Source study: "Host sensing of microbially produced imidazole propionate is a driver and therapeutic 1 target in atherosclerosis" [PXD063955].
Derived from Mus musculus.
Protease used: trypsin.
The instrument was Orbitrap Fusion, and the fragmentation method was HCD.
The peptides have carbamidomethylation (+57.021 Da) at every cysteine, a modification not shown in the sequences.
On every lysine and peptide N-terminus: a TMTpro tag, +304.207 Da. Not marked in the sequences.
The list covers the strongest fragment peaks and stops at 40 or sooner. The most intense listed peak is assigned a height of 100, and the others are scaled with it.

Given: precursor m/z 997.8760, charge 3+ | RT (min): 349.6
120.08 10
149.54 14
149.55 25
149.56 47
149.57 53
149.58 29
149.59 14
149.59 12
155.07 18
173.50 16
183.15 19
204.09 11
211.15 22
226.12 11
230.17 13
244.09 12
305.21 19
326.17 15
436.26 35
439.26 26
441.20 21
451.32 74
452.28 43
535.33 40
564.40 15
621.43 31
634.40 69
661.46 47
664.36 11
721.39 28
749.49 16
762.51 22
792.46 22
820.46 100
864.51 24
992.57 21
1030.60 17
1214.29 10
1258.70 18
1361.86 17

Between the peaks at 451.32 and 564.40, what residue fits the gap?
Measured gap 113.08 versus residue mass 113.08: a match to leucine or isoleucine (L/I).

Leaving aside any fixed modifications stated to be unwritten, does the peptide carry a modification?
No modifications to list.

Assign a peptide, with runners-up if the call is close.
- FPDGVPLLDPIDDMGIQDQGLK (secure)

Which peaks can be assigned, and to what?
{"imm F": 120.08, "whole tag": 305.21, "LDP internal": 326.17, "PLLD internal": 439.26, "DPID internal": 441.20, "y1": 451.32, "b1": 452.28, "y2": 564.40, "y3": 621.43, "b3": 664.36, "b4": 721.39, "y4": 749.49, "a5": 792.46, "b5": 820.46, "y5": 864.51, "y6": 992.57, "b7": 1030.60, "b9": 1258.70}

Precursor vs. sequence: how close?
Theory gives m/z 997.8713; the error is then +4.7 ppm.

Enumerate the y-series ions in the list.
y1, y2, y3, y4, y5 and y6.

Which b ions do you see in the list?
b1, b3, b4, b5, b7 and b9.